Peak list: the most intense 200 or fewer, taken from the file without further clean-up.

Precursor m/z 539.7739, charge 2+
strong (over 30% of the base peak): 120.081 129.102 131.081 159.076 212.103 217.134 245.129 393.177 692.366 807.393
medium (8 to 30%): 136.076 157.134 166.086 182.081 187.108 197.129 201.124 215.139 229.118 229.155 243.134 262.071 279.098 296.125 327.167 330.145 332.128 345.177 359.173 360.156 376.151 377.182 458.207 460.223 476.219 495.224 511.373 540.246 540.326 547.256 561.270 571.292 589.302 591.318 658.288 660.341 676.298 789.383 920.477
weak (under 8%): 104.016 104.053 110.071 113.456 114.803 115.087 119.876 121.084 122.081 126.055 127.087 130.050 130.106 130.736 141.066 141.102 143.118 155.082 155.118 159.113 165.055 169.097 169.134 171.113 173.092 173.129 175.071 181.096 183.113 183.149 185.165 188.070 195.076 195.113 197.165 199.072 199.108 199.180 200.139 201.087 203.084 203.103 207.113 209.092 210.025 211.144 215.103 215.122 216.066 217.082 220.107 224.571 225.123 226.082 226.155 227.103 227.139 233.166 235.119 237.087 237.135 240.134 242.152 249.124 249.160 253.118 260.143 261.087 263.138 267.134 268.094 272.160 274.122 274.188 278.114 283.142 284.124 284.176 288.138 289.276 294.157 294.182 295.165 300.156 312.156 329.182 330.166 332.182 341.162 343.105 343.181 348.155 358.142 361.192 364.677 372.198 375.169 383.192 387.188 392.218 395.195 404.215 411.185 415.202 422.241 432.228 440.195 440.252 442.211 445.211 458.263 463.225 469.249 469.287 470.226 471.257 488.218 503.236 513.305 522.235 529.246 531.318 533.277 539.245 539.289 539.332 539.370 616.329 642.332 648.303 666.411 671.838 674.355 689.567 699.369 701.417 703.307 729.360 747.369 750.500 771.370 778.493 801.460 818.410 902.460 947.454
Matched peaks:
104.053: imm. M
131.081: a2
141.066: b2-H2O
159.076: b2
243.134: y2-H2O
272.160: b3
300.156: b6-NH3++
312.156: int IDT-H2O
327.167: int DTK-H2O
330.166: int IDT
332.128: int MAE
332.182: y3
343.181: int TKM-H2O
345.177: int DTK
361.192: int TKM
387.188: b4
395.195: y7-H2O++
432.228: int TKMA
445.211: y4-H2O
458.263: int IDTK
460.223: int KMAE
463.225: y4
470.226: b5-H2O
476.219: int DTKM
591.318: y5
616.329: b6
674.355: y6-H2O
692.366: y6
729.360: b7-H2O
747.369: b7
789.383: y7-H2O
807.393: y7
818.410: b8
902.460: y8-H2O
920.477: y8
947.454: b9
First choice: SAIDTKMAEL
ID confidence: 99%
Modifications: none
Elemental formula: C45H79N11O17S
Backbone bonds with an ion: 8 of 9
Residues the ladder does not order: S1-A2

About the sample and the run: Sample: Caenorhabditis elegans. Recorded for this sample: strain: syp-4::ha(ie29); gfp::cosa-1(meIs8); genotype: HA-tagged SYP-4, GFP-tagged COSA-1; material: meiotic nuclei from germline; time: young adult (48 hours after L1); medium: peptone-enriched nematode growth medium with E. coli OP50; treatment: bait: anti-HA antibody (SYP-4::HA); extract: anti-HA immunoprecipitation, in-gel digestion. Digested with chymotrypsin.